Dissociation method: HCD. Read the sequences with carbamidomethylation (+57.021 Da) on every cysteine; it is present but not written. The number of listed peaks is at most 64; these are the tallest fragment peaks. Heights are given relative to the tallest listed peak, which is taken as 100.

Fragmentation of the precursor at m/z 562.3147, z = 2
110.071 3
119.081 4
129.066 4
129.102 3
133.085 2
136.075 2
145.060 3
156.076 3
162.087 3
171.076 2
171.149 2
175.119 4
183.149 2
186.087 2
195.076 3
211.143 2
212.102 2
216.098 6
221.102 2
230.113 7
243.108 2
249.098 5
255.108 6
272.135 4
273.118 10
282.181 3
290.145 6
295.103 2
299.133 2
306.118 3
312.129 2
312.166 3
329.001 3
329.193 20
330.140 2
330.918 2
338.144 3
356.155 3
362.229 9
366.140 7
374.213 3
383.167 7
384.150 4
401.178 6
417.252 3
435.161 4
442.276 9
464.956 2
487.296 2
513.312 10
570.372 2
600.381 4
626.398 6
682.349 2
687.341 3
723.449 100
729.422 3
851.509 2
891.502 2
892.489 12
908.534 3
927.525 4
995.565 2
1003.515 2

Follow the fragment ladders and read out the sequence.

For precursor m/z 562.3147 and charge 2+: neutral mass 1122.615 Da.

y series (read from the C-terminus; start 19.018, water plus a proton):
y1 175.119: +156.101 = R
y3 329.193: +154.074 = possibly G + P (order not shown)
y4 442.276: +113.083 = L/I
y5 513.312: +71.036 = A
y6 626.398: +113.086 = L/I
y7 723.449: +97.051 = P
y8 851.509: +128.060 = Q
y9 908.534: +57.025 = G
y10 995.565: +87.031 = S
MH+ - last y ion: 128.06 = possibly Q, or A + G (order not shown)

b series, N-terminal residue first, counted from a proton (1.007):
b(n) 129.066: +128.059 = possibly Q, or A + G (order not shown)
b(n) 216.098: +87.032 = S
b(n) 273.118: +57.020 = G
b(n) 401.178: +128.060 = Q
b(n) 682.349: +281.171 = a gap of unknown composition
b(n) 892.489: +210.140 = possibly L/I + P (order not shown)
MH+ less water exceeds the last b ion by 213.12, corresponding to possibly G + R, or N + V (order not shown)

From b 892.489, y 329.193 and the neutral mass: 97.05 = P
From b 892.489, y 175.119 and the neutral mass: 57.02 = G

Partial sequence: (128.059 Da)SGQPLALPGR. Each L may be isoleucine.

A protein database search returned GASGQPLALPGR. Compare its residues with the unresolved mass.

GA accounts for the 128.059 gap (calc. 128.059).
Total: 1122.615 Da calculated, 1122.615 Da from the precursor.

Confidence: firm
Labelled peaks:
b2 129.066
int. SG 145.060
y1 175.119
int. PL-CO 183.149
int. GQ 186.087
int. PL 211.143
b3 216.098
b4-H2O 255.108
b4 273.118
int. PLA 282.181
y3-NH3 312.166
y3 329.193
y7 2+ 362.229
b5-H2O 383.167
b5-NH3 384.150
b5 401.178
y4 442.276
y5 513.312
y6 626.398
b8 682.349
y7 723.449
y8 851.509
y9-NH3 891.502
b10 892.489
y9 908.534
y10 995.565